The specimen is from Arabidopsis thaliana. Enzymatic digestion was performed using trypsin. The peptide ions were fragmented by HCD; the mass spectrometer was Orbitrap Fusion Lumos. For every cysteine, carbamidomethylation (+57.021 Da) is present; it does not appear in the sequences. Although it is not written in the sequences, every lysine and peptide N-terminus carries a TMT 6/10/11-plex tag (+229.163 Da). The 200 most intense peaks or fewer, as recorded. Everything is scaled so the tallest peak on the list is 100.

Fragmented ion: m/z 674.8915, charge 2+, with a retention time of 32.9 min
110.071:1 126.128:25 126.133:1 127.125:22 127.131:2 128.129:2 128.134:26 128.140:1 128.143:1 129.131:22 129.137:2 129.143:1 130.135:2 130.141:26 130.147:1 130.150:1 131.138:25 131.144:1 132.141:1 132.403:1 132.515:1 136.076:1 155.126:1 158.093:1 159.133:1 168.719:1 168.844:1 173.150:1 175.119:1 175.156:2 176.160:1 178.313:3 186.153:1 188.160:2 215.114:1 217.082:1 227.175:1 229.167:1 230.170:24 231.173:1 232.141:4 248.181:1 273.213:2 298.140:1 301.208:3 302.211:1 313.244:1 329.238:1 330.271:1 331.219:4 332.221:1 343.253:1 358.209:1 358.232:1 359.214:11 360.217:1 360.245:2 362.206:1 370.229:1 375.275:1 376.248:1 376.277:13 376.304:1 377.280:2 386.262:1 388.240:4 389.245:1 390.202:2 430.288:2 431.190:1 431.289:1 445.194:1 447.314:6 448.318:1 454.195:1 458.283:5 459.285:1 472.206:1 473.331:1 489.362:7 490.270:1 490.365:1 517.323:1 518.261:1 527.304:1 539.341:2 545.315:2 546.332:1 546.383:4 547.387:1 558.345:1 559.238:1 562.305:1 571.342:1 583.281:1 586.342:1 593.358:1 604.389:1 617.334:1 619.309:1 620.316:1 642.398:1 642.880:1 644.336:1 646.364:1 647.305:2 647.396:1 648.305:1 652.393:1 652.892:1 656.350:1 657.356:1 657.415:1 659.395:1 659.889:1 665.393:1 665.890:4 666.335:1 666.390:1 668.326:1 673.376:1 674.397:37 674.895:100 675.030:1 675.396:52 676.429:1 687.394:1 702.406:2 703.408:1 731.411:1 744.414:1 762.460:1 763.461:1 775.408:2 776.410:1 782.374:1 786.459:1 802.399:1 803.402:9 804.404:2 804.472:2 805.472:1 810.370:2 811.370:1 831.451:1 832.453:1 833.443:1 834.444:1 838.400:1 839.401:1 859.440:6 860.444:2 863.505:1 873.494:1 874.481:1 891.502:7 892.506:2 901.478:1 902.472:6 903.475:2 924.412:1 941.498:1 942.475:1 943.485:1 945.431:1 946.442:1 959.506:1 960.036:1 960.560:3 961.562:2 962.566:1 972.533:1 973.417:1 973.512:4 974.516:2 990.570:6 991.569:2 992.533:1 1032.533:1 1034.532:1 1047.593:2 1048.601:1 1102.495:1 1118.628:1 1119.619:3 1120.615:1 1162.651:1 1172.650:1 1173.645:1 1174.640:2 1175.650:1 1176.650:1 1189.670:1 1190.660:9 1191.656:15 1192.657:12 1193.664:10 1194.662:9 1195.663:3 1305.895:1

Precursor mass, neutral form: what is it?
1347.768 Da, obtained as 2 × (m/z − 1.00728).

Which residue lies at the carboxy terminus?
Lysine, symbol K.

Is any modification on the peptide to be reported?
No, none to report.

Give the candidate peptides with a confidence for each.
EVSEEVAK - 0.99

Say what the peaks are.
126.13,reporter
126.13,reporter
127.13,reporter
127.13,reporter
128.13,reporter
128.13,reporter
128.14,reporter
128.14,reporter
129.13,reporter
129.14,reporter
129.14,reporter
130.14,reporter
130.14,reporter
130.15,reporter
131.14,reporter
131.14,reporter
132.14,reporter isotope
230.17,intact tag
231.17,intact tag isotope
331.22,a1
332.22,a1 isotope
359.21,b1
360.22,b1 isotope
376.28,y1
377.28,y1 isotope
430.29,a2
431.29,a2 isotope
445.19,internal-VSEE
447.31,y2
448.32,y2 isotope
458.28,b2
459.29,b2 isotope
517.32,a3
527.30,b3-H2O
545.32,b3
546.38,y3
547.39,y3 isotope
656.35,b4-H2O
657.36,b4-H2O isotope
657.42,y4-H2O
665.89,p-H2O++
666.39,p-H2O++ isotope
674.90,p++
675.40,p++ isotope
775.41,a5
776.41,a5 isotope
786.46,y5-H2O
803.40,b5
804.40,b5 isotope
804.47,y5
805.47,y5 isotope
873.49,y6-H2O
874.48,y6-NH3
891.50,y6
892.51,y6 isotope
902.47,b6
903.48,b6 isotope
973.51,b7
974.52,b7 isotope
990.57,y7
991.57,y7 isotope